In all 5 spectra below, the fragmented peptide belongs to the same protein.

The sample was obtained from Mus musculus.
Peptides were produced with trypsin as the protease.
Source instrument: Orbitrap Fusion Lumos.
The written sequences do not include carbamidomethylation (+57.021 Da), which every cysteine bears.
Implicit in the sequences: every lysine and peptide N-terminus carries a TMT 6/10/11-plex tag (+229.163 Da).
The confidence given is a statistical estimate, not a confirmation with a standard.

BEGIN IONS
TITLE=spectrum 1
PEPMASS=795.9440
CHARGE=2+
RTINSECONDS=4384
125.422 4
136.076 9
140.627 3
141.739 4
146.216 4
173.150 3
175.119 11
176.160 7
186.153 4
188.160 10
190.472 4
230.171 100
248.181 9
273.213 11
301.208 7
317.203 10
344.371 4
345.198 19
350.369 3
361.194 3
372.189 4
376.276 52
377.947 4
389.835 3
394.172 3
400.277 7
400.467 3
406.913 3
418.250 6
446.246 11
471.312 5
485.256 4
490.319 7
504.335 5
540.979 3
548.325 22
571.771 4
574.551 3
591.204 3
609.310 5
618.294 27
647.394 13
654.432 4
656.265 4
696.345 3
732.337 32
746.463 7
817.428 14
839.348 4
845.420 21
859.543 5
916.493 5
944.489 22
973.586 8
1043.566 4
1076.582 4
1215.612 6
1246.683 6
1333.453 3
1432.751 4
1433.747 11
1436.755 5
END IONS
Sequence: SEGDNIVVGDK
Probability correct: 99%
Alternative assignments: none
Ion assignments: 376.276 y1 | 548.325 y3 | 647.394 y4 | 746.463 y5 | 859.543 y6 | 973.586 y7 | 317.203 b1 | 446.246 b2 | 618.294 b4 | 732.337 b5 | 845.420 b6 | 944.489 b7 | 1043.566 b8 | 1215.612 b10 | 485.256 b3-H2O | 418.250 a2 | 817.428 a6 | 916.493 a7 | 230.171 whole tag

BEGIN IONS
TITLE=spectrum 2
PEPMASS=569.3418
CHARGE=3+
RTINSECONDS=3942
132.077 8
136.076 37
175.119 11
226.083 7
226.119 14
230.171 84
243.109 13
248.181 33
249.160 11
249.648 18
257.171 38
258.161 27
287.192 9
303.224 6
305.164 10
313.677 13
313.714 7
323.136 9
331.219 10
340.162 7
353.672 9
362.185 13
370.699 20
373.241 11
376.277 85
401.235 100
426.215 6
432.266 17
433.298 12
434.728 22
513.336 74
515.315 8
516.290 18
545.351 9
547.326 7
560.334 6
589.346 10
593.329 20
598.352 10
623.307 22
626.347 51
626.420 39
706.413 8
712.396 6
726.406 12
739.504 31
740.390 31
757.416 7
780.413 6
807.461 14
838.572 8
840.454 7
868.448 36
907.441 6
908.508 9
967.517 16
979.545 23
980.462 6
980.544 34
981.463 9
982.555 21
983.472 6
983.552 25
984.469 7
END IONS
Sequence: GNPQNQVLLHK
Probability correct: 99%
Alternative assignments: none
Ion assignments: 376.277 y1 | 513.336 y2 | 257.171 y2^2+ | 626.420 y3 | 313.714 y3^2+ | 739.504 y4 | 838.572 y5 | 287.192 b1 | 401.235 b2 | 626.347 b4 | 740.390 b5 | 868.448 b6 | 967.517 b7 | 373.241 a2 | 598.352 a4 | 712.396 a5 | 840.454 a6 | 226.119 int. PQ | 243.109 int. QN | 340.162 int. NPQ | 230.171 whole tag

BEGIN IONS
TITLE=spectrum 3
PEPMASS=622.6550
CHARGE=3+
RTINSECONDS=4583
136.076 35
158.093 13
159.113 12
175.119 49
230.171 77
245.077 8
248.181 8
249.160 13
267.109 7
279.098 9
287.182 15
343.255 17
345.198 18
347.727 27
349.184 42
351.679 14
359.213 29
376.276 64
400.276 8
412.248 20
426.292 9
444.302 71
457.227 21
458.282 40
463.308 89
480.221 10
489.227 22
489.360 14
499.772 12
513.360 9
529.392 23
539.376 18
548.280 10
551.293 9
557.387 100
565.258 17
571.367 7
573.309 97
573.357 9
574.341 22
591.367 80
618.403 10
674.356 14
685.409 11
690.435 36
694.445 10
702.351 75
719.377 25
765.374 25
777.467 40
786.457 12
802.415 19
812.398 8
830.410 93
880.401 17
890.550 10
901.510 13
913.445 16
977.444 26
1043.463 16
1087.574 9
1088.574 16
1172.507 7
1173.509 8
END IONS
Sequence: ITIHEYDSITDSSR
Probability correct: 99%
Alternative assignments: none
Ion assignments: 175.119 y1 | 349.184 y3 | 565.258 y5 | 765.374 y7 | 880.401 y8 | 1043.463 y9 | 1172.507 y10 | 343.255 b1 | 444.302 b2 | 557.387 b3 | 694.445 b4 | 347.727 b4^2+ | 412.248 b5^2+ | 551.293 b7^2+ | 158.093 y1-NH3 | 426.292 b2-H2O | 539.376 b3-H2O | 529.392 a3 | 136.076 imm. Y | 230.171 whole tag | 1173.509 y10 iso1
Likely co-fragmented peptide: EVDEQM[Oxidation]LSVQSK (3+, m/z 623.00): 376.276 y1 | 458.282 b2 | 463.308 y2 | 573.309 b3 | 591.367 y3 | 690.435 y4 | 702.351 b4 | 777.467 y5 | 830.410 b5 | 890.550 y6 | 977.444 b6

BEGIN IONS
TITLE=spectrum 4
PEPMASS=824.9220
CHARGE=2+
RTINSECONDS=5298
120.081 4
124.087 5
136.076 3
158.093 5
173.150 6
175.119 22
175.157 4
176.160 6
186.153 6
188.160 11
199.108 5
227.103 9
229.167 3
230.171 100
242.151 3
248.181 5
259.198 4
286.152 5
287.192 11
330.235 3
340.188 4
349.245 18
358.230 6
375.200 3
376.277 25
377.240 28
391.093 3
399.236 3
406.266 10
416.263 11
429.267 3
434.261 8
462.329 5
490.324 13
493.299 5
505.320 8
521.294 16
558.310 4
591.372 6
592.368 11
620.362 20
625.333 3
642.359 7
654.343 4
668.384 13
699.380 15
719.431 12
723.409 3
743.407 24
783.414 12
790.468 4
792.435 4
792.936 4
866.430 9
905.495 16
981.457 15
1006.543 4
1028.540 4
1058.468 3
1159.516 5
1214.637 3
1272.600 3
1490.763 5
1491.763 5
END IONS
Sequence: FLTCDDYEK
Probability correct: 99%
Alternative assignments: none
Ion assignments: 376.277 y1 | 505.320 y2 | 668.384 y3 | 783.414 y4 | 1058.468 y6 | 1159.516 y7 | 1272.600 y8 | 377.240 b1 | 490.324 b2 | 591.372 b3 | 866.430 b5 | 981.457 b6 | 349.245 a1 | 462.329 a2 | 391.093 int. CDD | 120.081 imm. F | 136.076 imm. Y | 230.171 whole tag
Likely co-fragmented peptide: GFSVVADTPELQR (2+, m/z 824.45): 175.119 y1 | 416.263 y3 | 434.261 b2 | 521.294 b3 | 620.362 b4 | 642.359 y5 | 719.431 b5 | 743.407 y6 | 790.468 b6 | 905.495 b7 | 1006.543 b8 | 1028.540 y9 | 1214.637 y11

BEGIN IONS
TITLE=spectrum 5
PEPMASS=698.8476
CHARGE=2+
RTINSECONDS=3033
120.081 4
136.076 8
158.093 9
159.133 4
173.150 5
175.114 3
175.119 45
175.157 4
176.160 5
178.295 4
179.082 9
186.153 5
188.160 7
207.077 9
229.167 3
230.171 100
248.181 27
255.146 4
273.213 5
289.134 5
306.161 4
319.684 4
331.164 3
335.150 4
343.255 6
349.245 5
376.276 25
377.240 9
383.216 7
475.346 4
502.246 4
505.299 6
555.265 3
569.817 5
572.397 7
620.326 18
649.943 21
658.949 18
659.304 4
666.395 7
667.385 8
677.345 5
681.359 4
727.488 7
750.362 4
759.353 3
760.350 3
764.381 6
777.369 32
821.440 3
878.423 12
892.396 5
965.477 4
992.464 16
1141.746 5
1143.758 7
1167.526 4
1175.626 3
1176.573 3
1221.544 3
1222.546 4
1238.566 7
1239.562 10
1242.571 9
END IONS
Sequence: FQDGSNNVMR
Probability correct: 99%
Alternative assignments: none
Ion assignments: 175.119 y1 | 306.161 y2 | 777.369 y7 | 892.396 y8 | 377.240 b1 | 505.299 b2 | 620.326 b3 | 677.345 b4 | 764.381 b5 | 878.423 b6 | 992.464 b7 | 158.093 y1-NH3 | 289.134 y2-NH3 | 502.246 y4-NH3 | 759.353 y7-H2O | 760.350 y7-NH3 | 349.245 a1 | 120.081 imm. F | 230.171 whole tag

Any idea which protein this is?
Inositol 1,4,5-trisphosphate-gated calcium channel ITPR2 (Itpr2, Q9Z329).